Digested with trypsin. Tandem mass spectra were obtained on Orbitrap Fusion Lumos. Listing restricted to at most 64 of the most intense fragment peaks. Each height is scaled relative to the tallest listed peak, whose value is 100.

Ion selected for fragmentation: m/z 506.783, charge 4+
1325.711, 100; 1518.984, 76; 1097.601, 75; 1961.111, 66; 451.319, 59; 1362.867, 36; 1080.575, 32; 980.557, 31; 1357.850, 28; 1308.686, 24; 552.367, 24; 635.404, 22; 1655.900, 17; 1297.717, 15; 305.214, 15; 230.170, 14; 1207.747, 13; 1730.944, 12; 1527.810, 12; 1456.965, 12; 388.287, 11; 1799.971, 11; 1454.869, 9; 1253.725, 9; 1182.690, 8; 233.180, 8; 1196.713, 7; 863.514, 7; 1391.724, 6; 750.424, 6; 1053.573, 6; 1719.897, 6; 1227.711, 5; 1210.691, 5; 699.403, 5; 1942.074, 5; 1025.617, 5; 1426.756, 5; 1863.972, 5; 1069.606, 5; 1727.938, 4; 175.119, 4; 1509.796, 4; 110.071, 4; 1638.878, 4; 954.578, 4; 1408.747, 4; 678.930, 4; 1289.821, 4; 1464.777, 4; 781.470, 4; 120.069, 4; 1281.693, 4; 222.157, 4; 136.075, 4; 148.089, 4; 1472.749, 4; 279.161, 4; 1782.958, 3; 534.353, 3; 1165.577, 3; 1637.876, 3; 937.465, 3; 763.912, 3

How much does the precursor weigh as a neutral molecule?
The neutral mass is 2023.103 Da, from (m/z − 1.00728) × 4.

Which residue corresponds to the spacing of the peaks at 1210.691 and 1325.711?
Gap 115.020: aspartate (D), residue mass 115.027.

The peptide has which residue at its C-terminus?
K, that is, lysine.

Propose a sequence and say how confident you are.
* (+304.21)-RTTRYDIDM(+15.99)TK(+304.21) | confident

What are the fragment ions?
Y immonium at 136.075; cleaved tag at 305.214; y1+ at 451.319; y2-H2O+ at 534.353; y2+ at 552.367; y3-CH4SO+ at 635.404; y3+ at 699.403; y5-CH4SO+ at 863.514; a6+ at 1069.606; b6-NH3+ at 1080.575; b6+ at 1097.601; a7+ at 1182.690; b7+ at 1210.691; a8+ at 1297.717; b8-NH3+ at 1308.686; b8+ at 1325.711; b9-CH4SO+ at 1408.747; b9+ at 1472.749; b10-CH4SO+ at 1509.796

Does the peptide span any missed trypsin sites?
Missed after R1 and R4; count 2.